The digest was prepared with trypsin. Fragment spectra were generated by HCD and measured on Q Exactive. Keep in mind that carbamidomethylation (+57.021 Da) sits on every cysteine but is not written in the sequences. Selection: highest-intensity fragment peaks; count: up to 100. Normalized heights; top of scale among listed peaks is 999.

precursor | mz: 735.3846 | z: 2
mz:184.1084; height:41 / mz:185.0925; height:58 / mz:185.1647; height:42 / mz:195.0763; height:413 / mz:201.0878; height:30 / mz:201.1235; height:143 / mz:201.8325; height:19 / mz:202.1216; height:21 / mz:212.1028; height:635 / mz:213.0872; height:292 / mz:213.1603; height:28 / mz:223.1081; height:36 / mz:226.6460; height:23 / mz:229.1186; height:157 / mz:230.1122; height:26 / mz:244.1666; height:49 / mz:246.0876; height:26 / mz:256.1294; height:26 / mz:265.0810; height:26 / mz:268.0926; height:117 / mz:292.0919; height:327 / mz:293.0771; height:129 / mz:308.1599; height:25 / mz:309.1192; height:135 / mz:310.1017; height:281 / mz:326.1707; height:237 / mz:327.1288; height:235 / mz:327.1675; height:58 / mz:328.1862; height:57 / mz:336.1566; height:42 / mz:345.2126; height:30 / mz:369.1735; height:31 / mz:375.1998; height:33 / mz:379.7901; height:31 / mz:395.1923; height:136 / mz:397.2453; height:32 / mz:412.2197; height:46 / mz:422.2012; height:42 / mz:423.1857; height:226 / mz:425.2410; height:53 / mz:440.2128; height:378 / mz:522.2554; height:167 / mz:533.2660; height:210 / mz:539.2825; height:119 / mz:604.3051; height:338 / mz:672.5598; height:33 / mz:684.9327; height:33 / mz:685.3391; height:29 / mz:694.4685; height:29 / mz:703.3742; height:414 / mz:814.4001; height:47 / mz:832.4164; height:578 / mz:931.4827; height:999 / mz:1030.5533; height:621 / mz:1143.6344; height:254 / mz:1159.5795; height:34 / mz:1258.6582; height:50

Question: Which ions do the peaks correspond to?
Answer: 375.1998 [y3], 533.2660 [y5], 604.3051 [y6], 703.3742 [y7], 832.4164 [y8], 931.4827 [y9], 1030.5533 [y10], 1143.6344 [y11], 1258.6582 [y12], 212.1028 [b2], 327.1288 [b3], 440.2128 [b4], 539.2825 [b5], 814.4001 [y8-H2O], 195.0763 [b2-NH3], 309.1192 [b3-H2O], 310.1017 [b3-NH3], 422.2012 [b4-H2O], 423.1857 [b4-NH3], 522.2554 [b5-NH3], 184.1084 [a2], 412.2197 [a4], 185.0925 [PD-CO internal], 185.1647 [LV-CO internal], 201.0878 [AE internal], 201.1235 [DL-CO internal], 213.0872 [PD internal], 213.1603 [LV internal], 229.1186 [DL internal], 230.1122 [ASA internal], 326.1707 [PDL internal], 328.1862 [DLV internal], 425.2410 [PDLV internal]

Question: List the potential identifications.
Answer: NPDLVVEVASAAER (confidence 0.99)

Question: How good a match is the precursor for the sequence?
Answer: We calculate m/z 735.3834, so the error is +1.7 ppm.

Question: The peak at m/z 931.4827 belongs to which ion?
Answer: The identity of the m/z 931.4827 peak is y9: the last 9 residues (VEVASAAER), charge 1+.

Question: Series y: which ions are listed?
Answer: y3, y5, y6, y7, y8, y9, y10, y11 and y12.